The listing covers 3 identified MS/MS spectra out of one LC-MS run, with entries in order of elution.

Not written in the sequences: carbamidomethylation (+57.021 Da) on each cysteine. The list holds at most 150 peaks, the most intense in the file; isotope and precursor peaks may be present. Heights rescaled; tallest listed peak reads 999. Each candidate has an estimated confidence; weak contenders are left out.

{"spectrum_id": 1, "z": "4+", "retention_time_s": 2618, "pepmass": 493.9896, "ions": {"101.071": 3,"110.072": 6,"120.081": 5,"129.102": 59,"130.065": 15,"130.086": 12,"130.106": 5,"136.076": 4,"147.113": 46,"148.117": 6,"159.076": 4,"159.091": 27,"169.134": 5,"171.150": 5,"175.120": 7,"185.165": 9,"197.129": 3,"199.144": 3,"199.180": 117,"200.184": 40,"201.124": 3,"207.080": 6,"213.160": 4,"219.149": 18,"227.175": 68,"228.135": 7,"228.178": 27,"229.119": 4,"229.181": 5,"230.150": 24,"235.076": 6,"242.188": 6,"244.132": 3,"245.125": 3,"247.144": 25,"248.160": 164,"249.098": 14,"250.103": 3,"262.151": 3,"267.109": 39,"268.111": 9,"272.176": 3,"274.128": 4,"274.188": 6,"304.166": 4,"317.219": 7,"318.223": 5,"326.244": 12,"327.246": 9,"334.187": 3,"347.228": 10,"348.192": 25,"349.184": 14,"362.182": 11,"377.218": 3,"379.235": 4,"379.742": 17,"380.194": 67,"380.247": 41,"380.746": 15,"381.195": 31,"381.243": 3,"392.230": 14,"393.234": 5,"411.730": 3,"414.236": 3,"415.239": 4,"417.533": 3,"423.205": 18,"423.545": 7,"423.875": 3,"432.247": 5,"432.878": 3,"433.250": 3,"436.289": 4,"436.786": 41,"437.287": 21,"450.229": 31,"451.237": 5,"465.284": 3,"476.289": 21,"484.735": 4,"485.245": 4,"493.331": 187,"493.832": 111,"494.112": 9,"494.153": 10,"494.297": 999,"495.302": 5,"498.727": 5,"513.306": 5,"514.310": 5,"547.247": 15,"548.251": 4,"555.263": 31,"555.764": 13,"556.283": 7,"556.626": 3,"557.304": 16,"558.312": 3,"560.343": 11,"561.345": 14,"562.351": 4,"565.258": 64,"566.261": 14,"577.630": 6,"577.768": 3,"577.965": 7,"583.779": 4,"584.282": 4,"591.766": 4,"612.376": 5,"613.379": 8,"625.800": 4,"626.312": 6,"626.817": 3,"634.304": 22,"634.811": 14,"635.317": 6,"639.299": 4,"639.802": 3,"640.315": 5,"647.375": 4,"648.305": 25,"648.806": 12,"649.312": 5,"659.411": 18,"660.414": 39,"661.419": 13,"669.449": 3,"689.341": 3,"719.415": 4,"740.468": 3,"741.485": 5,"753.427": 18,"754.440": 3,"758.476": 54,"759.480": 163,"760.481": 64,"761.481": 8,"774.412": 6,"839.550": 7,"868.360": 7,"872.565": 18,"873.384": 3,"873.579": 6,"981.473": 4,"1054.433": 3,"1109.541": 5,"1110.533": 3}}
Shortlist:
- IKDAETGHEQWIDTSSR | very likely, 90%
Modified residues: none | Backbone bonds with an ion: 10 of 16 | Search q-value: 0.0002 | Observed mass: 1971.929 Da
Matched peaks: y1 at 175.120; y2 at 262.151; y3 at 349.184; y4 at 450.229; y5 at 565.258; b2 at 242.188; b5 at 557.304; b9 at 981.473; b10 at 1109.541; b10++ at 555.263; b11++ at 648.305; y2-NH3 at 245.125; y5-H2O at 547.247; y5-H2O++ at 274.128; b11-H2O++ at 639.299; imm Q at 101.071; imm H at 110.072; imm W at 159.091; y4 13C at 451.237; y5-H2O 13C at 548.251; b10++ 13C at 555.764; b5 13C at 558.312; y5 13C at 566.261; b11-H2O++ 13C at 639.802; b11++ 13C at 648.806; b11++ 13C2 at 649.312
Probable second peptide in the scan: IIVVKDAVK/2 at m/z 492.83, with y1 at 147.113; b2 at 227.175; y3 at 317.219; b3 at 326.244; y4 at 432.247; y5 at 560.343; y6 at 659.411; y7 at 758.476

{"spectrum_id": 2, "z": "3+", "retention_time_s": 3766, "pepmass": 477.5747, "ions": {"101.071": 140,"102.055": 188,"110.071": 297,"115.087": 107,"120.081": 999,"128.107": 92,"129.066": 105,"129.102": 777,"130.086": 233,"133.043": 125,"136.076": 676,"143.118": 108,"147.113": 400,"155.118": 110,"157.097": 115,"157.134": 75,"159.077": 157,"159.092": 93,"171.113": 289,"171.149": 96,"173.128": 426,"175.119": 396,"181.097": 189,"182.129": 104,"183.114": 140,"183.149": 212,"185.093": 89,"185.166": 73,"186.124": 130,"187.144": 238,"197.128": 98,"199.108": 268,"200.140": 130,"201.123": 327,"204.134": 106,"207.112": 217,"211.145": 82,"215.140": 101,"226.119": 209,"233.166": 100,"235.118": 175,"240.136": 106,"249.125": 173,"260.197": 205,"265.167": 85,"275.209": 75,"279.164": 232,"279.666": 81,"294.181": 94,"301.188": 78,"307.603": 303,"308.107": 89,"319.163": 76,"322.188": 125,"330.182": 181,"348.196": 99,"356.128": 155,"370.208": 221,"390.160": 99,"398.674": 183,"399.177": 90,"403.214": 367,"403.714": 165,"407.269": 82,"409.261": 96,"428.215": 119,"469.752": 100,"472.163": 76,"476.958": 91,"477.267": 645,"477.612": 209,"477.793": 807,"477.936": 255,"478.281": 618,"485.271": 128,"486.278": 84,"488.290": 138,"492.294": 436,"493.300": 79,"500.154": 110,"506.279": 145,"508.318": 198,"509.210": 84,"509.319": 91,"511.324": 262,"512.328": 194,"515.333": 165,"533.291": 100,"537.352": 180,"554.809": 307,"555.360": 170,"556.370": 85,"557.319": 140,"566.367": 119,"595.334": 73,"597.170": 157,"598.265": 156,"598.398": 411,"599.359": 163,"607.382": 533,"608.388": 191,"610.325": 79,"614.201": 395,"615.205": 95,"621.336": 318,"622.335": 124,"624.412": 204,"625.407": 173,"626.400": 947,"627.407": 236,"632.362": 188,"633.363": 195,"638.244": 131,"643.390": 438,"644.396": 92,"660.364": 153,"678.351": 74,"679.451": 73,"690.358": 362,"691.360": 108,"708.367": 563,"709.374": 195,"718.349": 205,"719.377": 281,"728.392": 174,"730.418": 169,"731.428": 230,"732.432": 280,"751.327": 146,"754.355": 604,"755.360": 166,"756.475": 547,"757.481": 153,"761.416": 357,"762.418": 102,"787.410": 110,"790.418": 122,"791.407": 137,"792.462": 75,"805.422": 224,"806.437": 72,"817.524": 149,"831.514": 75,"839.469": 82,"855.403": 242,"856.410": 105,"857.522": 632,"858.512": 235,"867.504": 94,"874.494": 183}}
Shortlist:
- CSDHNPIVTFIK | near certain, 99%
Modified residues: only the fixed ones | Backbone bonds with an ion: 8 of 11 | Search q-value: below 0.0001 | Observed mass: 1429.702 Da
Matched peaks: y1 at 147.113; y2 at 260.197; y3 at 407.269; y3++ at 204.134; y4 at 508.318; y5 at 607.382; y7 at 817.524; y7++ at 409.261; b4 at 500.154; b5 at 614.201; b5++ at 307.603; b6++ at 356.128; y1-H2O at 129.102; y1-NH3 at 130.086; b5-NH3 at 597.170; a1 at 133.043; a4 at 472.163; imm H at 110.071; imm F at 120.081; b5++ 13C at 308.107; y4 13C at 509.319; y5 13C at 608.388; b5 13C at 615.205
Probable second peptide in the scan: PTIQQLVR/2 at m/z 477.79, with y1 at 175.119; b2 at 199.108; y4 at 515.333; y5 at 643.390; y6 at 756.475; y7 at 857.522

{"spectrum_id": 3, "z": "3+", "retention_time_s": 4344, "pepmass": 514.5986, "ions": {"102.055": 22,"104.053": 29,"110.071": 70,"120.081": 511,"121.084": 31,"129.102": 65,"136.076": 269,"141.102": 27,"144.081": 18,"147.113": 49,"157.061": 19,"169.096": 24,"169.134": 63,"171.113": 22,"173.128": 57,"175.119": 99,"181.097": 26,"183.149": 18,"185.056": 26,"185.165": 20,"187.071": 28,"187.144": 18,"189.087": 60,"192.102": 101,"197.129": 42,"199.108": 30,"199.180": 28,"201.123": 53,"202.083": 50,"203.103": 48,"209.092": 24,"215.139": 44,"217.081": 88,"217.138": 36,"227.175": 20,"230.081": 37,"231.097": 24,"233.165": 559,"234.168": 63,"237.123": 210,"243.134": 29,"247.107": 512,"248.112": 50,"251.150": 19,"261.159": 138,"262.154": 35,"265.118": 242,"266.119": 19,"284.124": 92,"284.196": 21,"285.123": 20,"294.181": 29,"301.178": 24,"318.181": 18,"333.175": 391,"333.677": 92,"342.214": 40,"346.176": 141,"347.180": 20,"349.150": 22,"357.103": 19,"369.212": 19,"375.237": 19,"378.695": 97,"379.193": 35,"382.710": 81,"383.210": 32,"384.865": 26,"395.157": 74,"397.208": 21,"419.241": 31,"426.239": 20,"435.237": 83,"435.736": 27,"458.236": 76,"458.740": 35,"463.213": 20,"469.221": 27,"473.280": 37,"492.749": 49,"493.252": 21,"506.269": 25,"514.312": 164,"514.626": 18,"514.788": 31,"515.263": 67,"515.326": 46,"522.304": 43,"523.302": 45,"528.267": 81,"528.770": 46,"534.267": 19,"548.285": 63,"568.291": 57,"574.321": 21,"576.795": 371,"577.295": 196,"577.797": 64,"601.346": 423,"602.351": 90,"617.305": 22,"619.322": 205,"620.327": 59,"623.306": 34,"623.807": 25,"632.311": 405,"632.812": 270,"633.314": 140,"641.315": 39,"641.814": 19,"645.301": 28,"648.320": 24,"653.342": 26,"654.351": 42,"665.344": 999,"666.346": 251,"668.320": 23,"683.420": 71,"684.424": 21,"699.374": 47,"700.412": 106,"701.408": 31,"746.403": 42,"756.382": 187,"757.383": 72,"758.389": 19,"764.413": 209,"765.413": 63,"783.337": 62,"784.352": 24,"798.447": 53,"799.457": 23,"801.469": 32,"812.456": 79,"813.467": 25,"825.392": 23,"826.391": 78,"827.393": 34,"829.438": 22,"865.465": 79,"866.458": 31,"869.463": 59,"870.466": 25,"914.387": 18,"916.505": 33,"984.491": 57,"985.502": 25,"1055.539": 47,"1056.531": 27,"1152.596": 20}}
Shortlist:
- FIEPADLHAEMLR | near certain, 99%
Modified residues: none | Backbone bonds with an ion: 10 of 12 | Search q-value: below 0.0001 | Observed mass: 1540.774 Da
Matched peaks: y1 at 175.119; y3 at 419.241; y4 at 548.285; y5 at 619.322; y6 at 756.382; y6++ at 378.695; y7 at 869.463; y7++ at 435.237; y8 at 984.491; y8++ at 492.749; y9++ at 528.267; y10++ at 576.795; y10+++ at 384.865; y11++ at 641.315; b2 at 261.159; y11-H2O++ at 632.311; a2 at 233.165; int. PAD at 284.124; int. PADL at 397.208; int. PADLH at 534.267; imm E at 102.055; imm M at 104.053; imm H at 110.071; imm F at 120.081; imm F 13C at 121.084; a2 13C at 234.168; y6++ 13C at 379.193; y7++ 13C at 435.736; y8++ 13C at 493.252; y9++ 13C at 528.770; y10++ 13C at 577.295; y10++ 13C2 at 577.797; y5 13C at 620.327; y11-H2O++ 13C at 632.812; y11-H2O++ 13C2 at 633.314; y11++ 13C at 641.814; y6 13C at 757.383; y6 13C2 at 758.389; y7 13C at 870.466; y8 13C at 985.502
Probable second peptide in the scan: YTVPVM(ox)FR/2 at m/z 514.77, with b2 at 265.118; y3 at 469.221; y4 at 568.291; y5 at 665.344; y6 at 764.413; y7 at 865.465

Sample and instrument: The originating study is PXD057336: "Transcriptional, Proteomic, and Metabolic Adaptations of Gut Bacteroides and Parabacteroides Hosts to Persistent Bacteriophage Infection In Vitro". The enzyme used for digestion was trypsin. The spectra come from Orbitrap Exploris 480, and fragmentation was by HCD.